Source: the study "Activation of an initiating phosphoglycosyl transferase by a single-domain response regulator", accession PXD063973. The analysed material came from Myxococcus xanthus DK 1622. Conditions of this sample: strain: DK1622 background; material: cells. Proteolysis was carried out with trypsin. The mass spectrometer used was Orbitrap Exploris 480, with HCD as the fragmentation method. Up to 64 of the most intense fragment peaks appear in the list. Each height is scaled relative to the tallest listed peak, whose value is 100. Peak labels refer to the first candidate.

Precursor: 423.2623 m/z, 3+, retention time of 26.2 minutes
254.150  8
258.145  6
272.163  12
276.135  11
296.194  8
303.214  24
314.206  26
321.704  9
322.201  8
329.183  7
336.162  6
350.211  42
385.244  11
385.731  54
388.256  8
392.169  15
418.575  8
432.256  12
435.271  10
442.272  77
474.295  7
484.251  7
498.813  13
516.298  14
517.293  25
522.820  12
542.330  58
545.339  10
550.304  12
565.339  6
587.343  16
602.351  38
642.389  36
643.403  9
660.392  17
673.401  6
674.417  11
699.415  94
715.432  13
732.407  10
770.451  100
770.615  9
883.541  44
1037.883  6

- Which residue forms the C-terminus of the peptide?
  Arginine [R].

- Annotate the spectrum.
  m/z 303.214: y(2)
m/z 432.256: y(3)
m/z 545.339: y(4)
m/z 642.389: y(5)
m/z 321.704: y(5)²⁺
m/z 699.415: y(6)
m/z 350.211: y(6)²⁺
m/z 770.451: y(7)
m/z 385.731: y(7)²⁺
m/z 883.541: y(8)
m/z 442.272: y(8)²⁺
m/z 498.813: y(9)²⁺
m/z 542.330: y(10)²⁺
m/z 272.163: b(3)
m/z 385.244: b(4)
m/z 254.150: b(3)-H2O
m/z 258.145: internal EK
m/z 296.194: internal LSL-H2O
m/z 314.206: internal LSL

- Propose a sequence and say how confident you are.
    ALSLLAGPLEKR (0.99)

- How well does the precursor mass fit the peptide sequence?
  The error is -0.7 ppm, given a calculated m/z of 423.2626.